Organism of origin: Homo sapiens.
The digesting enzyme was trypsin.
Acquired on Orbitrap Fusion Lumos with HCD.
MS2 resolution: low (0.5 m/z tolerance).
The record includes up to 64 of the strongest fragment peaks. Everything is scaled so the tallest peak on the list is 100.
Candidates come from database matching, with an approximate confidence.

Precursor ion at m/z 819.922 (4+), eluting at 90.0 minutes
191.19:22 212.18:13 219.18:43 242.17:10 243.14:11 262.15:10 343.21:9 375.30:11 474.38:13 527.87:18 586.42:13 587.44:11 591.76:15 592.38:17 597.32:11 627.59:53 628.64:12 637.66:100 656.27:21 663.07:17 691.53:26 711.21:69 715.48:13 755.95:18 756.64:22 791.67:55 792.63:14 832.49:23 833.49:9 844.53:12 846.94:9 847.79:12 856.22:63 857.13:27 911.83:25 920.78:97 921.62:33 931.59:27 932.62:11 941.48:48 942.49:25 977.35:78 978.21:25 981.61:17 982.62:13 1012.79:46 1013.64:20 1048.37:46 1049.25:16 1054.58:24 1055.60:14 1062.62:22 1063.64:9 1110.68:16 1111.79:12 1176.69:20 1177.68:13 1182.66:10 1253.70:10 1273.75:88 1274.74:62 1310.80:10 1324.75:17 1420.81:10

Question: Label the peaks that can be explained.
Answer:
y5 586.42
y6 +E 715.48
y7 +E 844.53
y8 +H 981.61
y9 +E 1110.68
y11 +SL 1310.80
y12^2+ +A 691.53
y13^2+ +E 755.95
y14^2+ +A 791.67
y15^2+ +E 856.22
y16^2+ +E 920.78
y17^2+ +L 977.35
y18^2+ +A 1012.79
y19^2+ +A 1048.37
b5 597.32
b8 +KSE 941.48
b9 +L 1054.58
b9^2+ 527.87
b10 +Q 1182.66
b10^2+ 591.76
b11 +A 1253.70
b11^2+ 627.59
b12 +A 1324.75
b12^2+ 663.07
b8 13C 942.49
y8 13C 982.62
b9 13C 1055.60
y9 13C 1111.79

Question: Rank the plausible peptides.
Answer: (pyro)-QVEQEKSELQAALEEAEASLEHEEGKILR (confidence 0.90)

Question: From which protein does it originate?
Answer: Myosin-1 (MYH1, P12882), residues 1536 to 1564.

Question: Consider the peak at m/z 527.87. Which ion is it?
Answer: The m/z 527.87 peak is b9^2+, meaning the first 9 residues (QVEQEKSEL), charge 2+.